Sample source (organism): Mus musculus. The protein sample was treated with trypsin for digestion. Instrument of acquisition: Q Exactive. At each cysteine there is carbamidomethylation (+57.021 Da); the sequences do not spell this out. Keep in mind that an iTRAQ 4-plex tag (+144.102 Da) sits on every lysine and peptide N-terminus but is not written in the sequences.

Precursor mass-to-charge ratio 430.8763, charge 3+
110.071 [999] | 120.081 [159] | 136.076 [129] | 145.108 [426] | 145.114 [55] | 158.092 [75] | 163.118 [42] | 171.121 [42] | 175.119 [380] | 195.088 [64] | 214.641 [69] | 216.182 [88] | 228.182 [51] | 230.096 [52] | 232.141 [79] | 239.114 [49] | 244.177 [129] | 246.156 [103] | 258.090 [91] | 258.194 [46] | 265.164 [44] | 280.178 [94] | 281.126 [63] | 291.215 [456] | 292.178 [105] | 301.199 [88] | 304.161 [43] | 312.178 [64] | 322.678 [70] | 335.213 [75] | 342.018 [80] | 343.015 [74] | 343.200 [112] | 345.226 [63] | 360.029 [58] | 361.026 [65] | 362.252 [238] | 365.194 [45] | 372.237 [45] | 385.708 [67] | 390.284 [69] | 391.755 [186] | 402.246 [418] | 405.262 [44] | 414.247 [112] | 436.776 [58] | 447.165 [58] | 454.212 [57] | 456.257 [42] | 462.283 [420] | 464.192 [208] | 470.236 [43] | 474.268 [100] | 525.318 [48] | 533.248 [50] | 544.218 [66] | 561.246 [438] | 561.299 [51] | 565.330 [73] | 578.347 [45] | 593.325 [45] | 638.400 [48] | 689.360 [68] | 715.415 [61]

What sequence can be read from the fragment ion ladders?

Precursor at m/z 430.8763 and 3+, hence neutral mass 1289.607 Da.

y series, read from the C-terminus, starting from water plus a proton (19.018):
y1 175.119: +156.101 = R
y2 304.161: +129.042 = E
y3 464.192: +160.031 = C(+57.02)
y4 561.246: +97.054 = P
How far from the last y ion to MH+? 729.37 = a gap of unknown composition

b ions, from the N-terminus, starting at a proton (1.007):
b1 292.178: +291.171 = F with the terminal +144.10
b2 405.262: +113.084 = L/I
b3 462.283: +57.021 = G
b4 593.325: +131.042 = M

Given the precursor mass, the b ion at 593.325 and the y ion at 561.246 break bonds that are 137.05 apart: H

matched_peptide = FLGMHPCER; calculated_mass = 1289.613 Da. The steps do not tell L from I, so the letters chosen there are not shown by the ladders.

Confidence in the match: very strong
Matched peaks:
- 110.07: immonium H
- 561.25: y4
- 145.11: tag ion
- 462.28: b3
- 175.12: y1
- 464.19: y3
- 120.08: immonium F
- 292.18: b1
- 158.09: y1-NH3
- 565.33: a4
- 544.22: y4-NH3
- 281.13: y4^2
- 447.17: y3-NH3
- 593.33: b4
- 405.26: b2
- 304.16: y2